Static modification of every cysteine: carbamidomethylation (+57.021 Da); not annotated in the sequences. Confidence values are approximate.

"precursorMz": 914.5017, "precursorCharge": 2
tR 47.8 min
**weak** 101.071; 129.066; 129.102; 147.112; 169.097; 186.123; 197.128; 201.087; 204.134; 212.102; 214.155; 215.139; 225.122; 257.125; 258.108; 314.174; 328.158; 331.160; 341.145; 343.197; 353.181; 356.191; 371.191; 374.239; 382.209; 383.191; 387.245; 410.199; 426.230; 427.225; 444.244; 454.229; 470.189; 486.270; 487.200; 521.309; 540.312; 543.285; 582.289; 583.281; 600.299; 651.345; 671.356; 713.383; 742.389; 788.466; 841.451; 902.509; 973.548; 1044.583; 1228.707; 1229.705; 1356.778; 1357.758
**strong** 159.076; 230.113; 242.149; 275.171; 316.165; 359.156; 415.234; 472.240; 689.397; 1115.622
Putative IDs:
1. TGAEIQIAAANVPAFVAGK	99%
Modifications: none
Elemental formula: C82H134N22O25
Mass error: -0.1 ppm
Explained intensity: 84%
Precursor neutral mass: 1826.989 Da
Stretches of unproven order: T1-G2, P13-A14
Assignments:
* 101.071 = imm Q
* 129.066 = int(GA)
* 129.102 = y1-H2O+
* 147.112 = y1+
* 159.076 = b2+
* 169.097 = int(PA)
* 186.123 = y2-H2O+
* 197.128 = int(VP)
* 201.087 = int(AE)
* 204.134 = y2+
* 212.102 = b3-H2O+
* 214.155 = int(IQ-CO)
* 230.113 = b3+
* 242.149 = int(IQ)
* 257.125 = int(AAN)
* 258.108 = int(GAE)
* 275.171 = y3+
* 314.174 = int(AEI)
* 316.165 = int(PAF)
* 331.160 = a4+
* 341.145 = b4-H2O+
* 353.181 = int(EIQ-H2O)
* 356.191 = int(AANV)
* 359.156 = b4+
* 371.191 = int(EIQ)
* 374.239 = y4+
* 382.209 = int(ANVP)
* 415.234 = int(VPAF)
* 444.244 = a5+
* 454.229 = b5-H2O+
* 472.240 = b5+
* 486.270 = int(PAFVA)
* 521.309 = y5+
* 582.289 = b6-H2O+
* 600.299 = b6+
* 689.397 = y7+
* 713.383 = b7+
* 788.466 = y8+
* 902.509 = y9+
* 973.548 = y10+
* 1044.583 = y11+
* 1115.622 = y12+
* 1228.707 = y13+
* 1229.705 = y13+ M+1

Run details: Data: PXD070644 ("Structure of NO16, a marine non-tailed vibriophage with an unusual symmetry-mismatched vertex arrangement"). Organisms in this study: Vibrio anguillarum and Elsinorevirus NO16. Experimental condition: strain: NO16; material: purified virions; extract: S-Trap trypsin digestion; genome: MH730557. Digestion of the proteins employed trypsin. Precursors were fragmented using HCD; instrument: Orbitrap Exploris 240.